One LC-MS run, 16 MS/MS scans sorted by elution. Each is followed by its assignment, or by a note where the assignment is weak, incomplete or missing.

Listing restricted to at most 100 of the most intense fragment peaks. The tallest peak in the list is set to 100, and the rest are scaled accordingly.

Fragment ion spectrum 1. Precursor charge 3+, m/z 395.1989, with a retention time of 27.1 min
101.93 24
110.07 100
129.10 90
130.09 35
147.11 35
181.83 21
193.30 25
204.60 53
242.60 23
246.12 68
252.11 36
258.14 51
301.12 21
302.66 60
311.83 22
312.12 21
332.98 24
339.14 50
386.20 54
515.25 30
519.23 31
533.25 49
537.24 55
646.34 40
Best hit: HNSPTLEEQK selected as M+1 (99%)
Fragment annotation: 110.07 (immonium H) | 129.10 (y1-18) | 130.09 (y1-17) | 147.11 (y1) | 252.11 (b2) | 258.14 (y2-17) | 339.14 (b3) | 386.20 (y3-18) | 515.25 (y4-18) | 519.23 (b5-18) | 533.25 (y4) | 537.24 (b5) | 646.34 (y5)

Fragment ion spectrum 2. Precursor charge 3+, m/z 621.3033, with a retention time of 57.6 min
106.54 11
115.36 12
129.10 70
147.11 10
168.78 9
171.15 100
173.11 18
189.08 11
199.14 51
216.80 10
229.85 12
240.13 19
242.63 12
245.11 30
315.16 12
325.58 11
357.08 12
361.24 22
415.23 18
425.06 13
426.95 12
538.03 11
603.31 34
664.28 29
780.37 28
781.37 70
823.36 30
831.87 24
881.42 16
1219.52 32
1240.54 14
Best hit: VVEGEKPSEIESGDEEK selected as M+1 (80%)
Fragment annotation: 129.10 (y1-18) | 147.11 (y1) | 171.15 (a2) | 199.14 (b2) | 664.28 (y6) | 823.36 (y15-17^2) | 831.87 (y15^2) | 881.42 (y16^2) | 1219.52 (y11)

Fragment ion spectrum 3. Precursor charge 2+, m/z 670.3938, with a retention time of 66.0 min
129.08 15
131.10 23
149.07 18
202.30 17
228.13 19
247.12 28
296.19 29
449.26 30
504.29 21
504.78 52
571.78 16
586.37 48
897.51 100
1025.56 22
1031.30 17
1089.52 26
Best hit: LTVQPVDKPVSR selected as M+1 (70%)
Fragment annotation: 228.13 (internal VQ) | 296.19 (b3-18) | 449.26 (y8^2) | 504.29 (y9-18^2) | 504.78 (y9-17^2) | 586.37 (y5) | 897.51 (y8) | 1025.56 (y9)

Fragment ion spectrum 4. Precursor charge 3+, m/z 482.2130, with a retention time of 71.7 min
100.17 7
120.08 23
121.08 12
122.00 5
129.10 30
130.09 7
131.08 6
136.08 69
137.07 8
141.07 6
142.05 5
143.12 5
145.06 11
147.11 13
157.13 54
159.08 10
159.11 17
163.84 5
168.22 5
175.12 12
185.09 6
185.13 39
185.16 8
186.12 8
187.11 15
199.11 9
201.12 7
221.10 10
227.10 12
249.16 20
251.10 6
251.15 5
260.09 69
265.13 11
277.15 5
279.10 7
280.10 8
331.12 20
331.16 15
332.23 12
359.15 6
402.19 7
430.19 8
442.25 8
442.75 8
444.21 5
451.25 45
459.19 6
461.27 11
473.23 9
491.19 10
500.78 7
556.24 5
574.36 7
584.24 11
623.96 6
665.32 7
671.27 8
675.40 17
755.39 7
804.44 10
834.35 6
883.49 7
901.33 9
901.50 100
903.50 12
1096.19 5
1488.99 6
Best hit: YLSVM[Oxidation]YDHEDR selected as M+1 (85%)
Fragment annotation: 136.08 (immonium Y) | 175.12 (y1) | 249.16 (a2) | 277.15 (b2) | 491.19 (y7^2) | 556.24 (y4) | 584.24 (y9^2) | 671.27 (y5) | 834.35 (y6)

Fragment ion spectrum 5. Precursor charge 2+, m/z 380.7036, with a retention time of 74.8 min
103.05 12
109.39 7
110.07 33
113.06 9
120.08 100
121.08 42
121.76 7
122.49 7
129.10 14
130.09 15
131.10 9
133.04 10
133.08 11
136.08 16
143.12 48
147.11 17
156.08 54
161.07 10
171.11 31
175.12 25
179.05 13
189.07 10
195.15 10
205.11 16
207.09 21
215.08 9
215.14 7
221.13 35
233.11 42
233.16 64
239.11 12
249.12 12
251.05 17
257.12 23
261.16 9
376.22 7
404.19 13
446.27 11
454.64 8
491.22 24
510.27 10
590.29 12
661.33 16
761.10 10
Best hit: VAVSFTH (99%)
Fragment annotation: 110.07 (immonium H) | 120.08 (immonium F) | 143.12 (a2) | 156.08 (y1) | 171.11 (b2) | 221.13 (internal FT-28) | 239.11 (y2-18) | 249.12 (internal FT) | 257.12 (y2) | 404.19 (y3) | 491.22 (y4) | 590.29 (y5) | 661.33 (y6)

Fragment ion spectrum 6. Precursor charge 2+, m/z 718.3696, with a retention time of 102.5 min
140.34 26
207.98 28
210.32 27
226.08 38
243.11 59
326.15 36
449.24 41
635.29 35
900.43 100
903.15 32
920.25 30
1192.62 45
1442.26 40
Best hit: NQTMILVGETGSGK selected as M+1 (60%)
Fragment annotation: 226.08 (b2-17) | 243.11 (b2) | 326.15 (b3-18) | 449.24 (y5) | 635.29 (y7) | 1192.62 (y12)

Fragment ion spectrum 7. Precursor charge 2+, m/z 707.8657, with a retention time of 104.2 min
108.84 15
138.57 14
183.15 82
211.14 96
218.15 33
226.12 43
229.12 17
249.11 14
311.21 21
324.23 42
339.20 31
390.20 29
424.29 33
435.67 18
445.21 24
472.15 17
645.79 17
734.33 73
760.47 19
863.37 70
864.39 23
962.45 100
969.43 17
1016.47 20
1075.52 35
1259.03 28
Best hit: GAPLLVEGATDGDAK selected as M+1 (99%)
Fragment annotation: 183.15 (internal PL-28) | 211.14 (internal PL) | 218.15 (y2) | 226.12 (b3) | 229.12 (internal VE) | 311.21 (a4) | 324.23 (internal PLL) | 339.20 (b4) | 390.20 (y4) | 734.33 (y8) | 863.37 (y9) | 962.45 (y10) | 1075.52 (y11)

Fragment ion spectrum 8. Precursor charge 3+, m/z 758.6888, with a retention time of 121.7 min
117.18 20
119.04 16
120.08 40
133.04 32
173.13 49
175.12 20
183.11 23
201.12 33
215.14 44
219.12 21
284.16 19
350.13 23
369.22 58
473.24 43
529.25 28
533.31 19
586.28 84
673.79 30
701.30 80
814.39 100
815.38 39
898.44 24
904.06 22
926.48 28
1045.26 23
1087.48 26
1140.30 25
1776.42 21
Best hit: VTTFGESHGGGVGC[Carbamidomethyl]IIDGC[Carbamidomethyl]PPR selected as M+1 (90%)
Fragment annotation: 120.08 (immonium F) | 133.04 (immonium C(cam)) | 173.13 (a2) | 175.12 (y1) | 183.11 (b2-18) | 201.12 (b2) | 284.16 (b3-18) | 369.22 (y3) | 529.25 (y4) | 586.28 (y5) | 673.79 (b14^2) | 701.30 (y6) | 814.39 (y7)

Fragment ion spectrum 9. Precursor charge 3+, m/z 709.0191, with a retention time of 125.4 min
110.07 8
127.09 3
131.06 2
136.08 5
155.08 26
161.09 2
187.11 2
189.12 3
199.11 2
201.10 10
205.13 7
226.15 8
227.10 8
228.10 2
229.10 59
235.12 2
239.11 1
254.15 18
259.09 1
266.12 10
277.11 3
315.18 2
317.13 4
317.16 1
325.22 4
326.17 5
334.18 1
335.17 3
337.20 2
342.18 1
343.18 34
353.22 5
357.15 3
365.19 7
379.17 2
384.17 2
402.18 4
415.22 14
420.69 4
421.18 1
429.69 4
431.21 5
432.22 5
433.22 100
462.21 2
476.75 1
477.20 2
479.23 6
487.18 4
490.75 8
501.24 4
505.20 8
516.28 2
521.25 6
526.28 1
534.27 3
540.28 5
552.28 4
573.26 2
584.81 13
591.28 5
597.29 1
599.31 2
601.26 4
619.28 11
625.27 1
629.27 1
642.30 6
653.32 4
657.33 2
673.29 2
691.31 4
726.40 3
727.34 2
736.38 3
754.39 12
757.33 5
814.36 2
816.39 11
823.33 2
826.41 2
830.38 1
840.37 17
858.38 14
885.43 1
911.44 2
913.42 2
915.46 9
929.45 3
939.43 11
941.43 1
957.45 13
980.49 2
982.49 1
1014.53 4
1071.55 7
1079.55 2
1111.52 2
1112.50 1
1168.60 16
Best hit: AGHVNYDTVPGVVYTHPEVA (99%)
Fragment annotation: 110.07 (immonium H) | 136.08 (immonium Y) | 189.12 (y2) | 254.15 (internal VPG) | 266.12 (b3) | 326.17 (internal PEV) | 337.20 (a4) | 353.22 (internal VPGV) | 365.19 (b4) | 379.17 (b7^2) | 384.17 (internal YTH-18) | 402.18 (internal YTH) | 415.22 (y4) | 420.69 (b8-18^2) | 421.18 (b8-17^2) | 429.69 (b8^2) | 462.21 (b5-17) | 479.23 (b5) | 501.24 (internal VYTH) | 516.28 (internal PGVVY) | 534.27 (y5-18) | 552.28 (y5) | 584.81 (y11^2) | 597.29 (b12-17^2) | 625.27 (b6-17) | 642.30 (b6) | 653.32 (y6) | 757.33 (b7) | 816.39 (y7) | 830.38 (a8) | 840.37 (b8-18) | 858.38 (b8) | 915.46 (y8) | 929.45 (a9) | 939.43 (b9-18) | 957.45 (b9) | 1014.53 (y9) | 1071.55 (y10) | 1111.52 (b11) | 1168.60 (y11)

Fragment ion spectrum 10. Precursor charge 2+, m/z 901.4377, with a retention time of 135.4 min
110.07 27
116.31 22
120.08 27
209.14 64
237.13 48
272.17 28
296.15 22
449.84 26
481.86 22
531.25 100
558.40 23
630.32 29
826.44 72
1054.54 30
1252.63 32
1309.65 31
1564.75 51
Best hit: FGATDGPTPMPVVPGSDR selected as M+1 (90%)
Fragment annotation: 120.08 (immonium F) | 531.25 (y5) | 630.32 (y6) | 826.44 (y8) | 1054.54 (y10) | 1252.63 (y12) | 1309.65 (y13)

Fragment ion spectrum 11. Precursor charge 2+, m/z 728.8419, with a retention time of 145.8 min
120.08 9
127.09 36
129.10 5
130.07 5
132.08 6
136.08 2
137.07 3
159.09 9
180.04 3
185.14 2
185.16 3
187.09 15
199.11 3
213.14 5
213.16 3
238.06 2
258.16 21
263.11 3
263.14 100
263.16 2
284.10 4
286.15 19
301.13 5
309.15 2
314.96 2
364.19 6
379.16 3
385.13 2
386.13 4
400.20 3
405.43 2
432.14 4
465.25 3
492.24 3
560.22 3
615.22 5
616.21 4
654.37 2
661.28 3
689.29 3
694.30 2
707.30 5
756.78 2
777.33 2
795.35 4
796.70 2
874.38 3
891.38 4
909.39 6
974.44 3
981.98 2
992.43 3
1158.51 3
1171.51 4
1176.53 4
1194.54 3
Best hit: VWNSDDKFTTPF (70%)
Fragment annotation: 120.08 (immonium F) | 159.09 (immonium W) | 199.11 (internal TP) | 258.16 (a2) | 263.14 (y2) | 286.15 (b2) | 301.13 (internal WN) | 364.19 (y3) | 400.20 (b3) | 432.14 (internal NSDD) | 974.44 (b8-18) | 1171.51 (y10) | 1176.53 (b10-18) | 1194.54 (b10)

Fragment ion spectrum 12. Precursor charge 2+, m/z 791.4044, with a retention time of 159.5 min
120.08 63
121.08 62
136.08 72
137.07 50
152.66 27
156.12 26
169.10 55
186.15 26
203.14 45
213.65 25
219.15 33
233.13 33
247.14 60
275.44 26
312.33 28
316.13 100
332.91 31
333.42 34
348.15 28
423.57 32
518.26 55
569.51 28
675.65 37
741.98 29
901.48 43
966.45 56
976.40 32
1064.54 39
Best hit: VFVQQVEAYPAM[Oxidation]LA (80%)
Fragment annotation: 120.08 (immonium F) | 136.08 (immonium Y) | 203.14 (y2) | 219.15 (a2) | 247.14 (b2) | 316.13 (internal PAM[Oxidation]) | 518.26 (y5) | 901.48 (b8) | 1064.54 (b9)

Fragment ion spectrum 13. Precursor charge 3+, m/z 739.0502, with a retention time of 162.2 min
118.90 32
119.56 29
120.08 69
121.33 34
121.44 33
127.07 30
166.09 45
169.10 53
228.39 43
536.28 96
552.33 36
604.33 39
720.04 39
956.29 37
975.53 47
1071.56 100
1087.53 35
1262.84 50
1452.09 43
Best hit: GSPEVQVFEAVPAEGISAADLK selected as M+1 (60%)
Fragment annotation: 120.08 (immonium F) | 536.28 (y11^2) | 604.33 (y6) | 1071.56 (y11)

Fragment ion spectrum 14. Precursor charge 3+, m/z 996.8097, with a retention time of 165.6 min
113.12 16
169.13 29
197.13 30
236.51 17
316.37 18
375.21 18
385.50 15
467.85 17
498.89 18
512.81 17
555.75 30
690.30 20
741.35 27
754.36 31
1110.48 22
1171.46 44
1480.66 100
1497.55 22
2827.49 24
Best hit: TDHQPIM[Oxidation]EAALGNIPVIAFC[Carbamidomethyl]DTDSPMK selected as M+1 (60%)
Fragment annotation: 169.13 (internal PV-28) | 197.13 (internal PV) | 754.36 (b14^2) | 1110.48 (b10) | 1171.46 (y10) | 1480.66 (y13)

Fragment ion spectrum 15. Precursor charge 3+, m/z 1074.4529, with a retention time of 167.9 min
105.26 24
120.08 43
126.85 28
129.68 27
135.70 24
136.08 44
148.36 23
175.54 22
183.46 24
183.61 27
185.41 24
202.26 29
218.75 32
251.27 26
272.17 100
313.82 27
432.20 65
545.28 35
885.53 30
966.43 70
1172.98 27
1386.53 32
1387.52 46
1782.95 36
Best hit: DGLMATHDEDTEAYFQDSEVNC[Carbamidomethyl]FLC[Carbamidomethyl]PR selected as M+1 (60%)
Fragment annotation: 120.08 (immonium F) | 136.08 (immonium Y) | 272.17 (y2) | 432.20 (y3) | 545.28 (y4) | 966.43 (y7)

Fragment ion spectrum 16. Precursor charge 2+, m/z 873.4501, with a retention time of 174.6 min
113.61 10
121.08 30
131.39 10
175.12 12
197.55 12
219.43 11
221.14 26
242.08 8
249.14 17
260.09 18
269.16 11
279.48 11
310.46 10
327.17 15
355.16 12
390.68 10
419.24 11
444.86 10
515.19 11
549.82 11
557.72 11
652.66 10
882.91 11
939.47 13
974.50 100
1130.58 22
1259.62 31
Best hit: GDSLIEGVPETLDMLR selected as M+1 (90%)
Fragment annotation: 175.12 (y1) | 242.08 (b3-18) | 260.09 (b3) | 355.16 (b4-18) | 419.24 (y3) | 974.50 (y8) | 1130.58 (y10) | 1259.62 (y11)

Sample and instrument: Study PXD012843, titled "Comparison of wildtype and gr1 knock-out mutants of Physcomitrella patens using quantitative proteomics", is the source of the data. The sample was sourced from Physcomitrium patens. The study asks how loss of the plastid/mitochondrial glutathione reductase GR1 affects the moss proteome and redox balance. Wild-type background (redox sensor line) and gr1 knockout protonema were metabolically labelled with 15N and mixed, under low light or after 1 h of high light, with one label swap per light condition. 15N metabolic labelling of protonema, mill homogenisation, SDS extraction, FASP tryptic digestion; nanoLC C18 50 cm gradient on Q Exactive Plus, positive mode, top-12 HCD data-dependent acquisition. Sample details: material: protonema; treatment: high light; time: 1 h; mixed genotypes: wild type background (plastid roGFP2 sensor line) and gr1 knockout. The proteins were cleaved with trypsin. Fragmentation was carried out by HCD.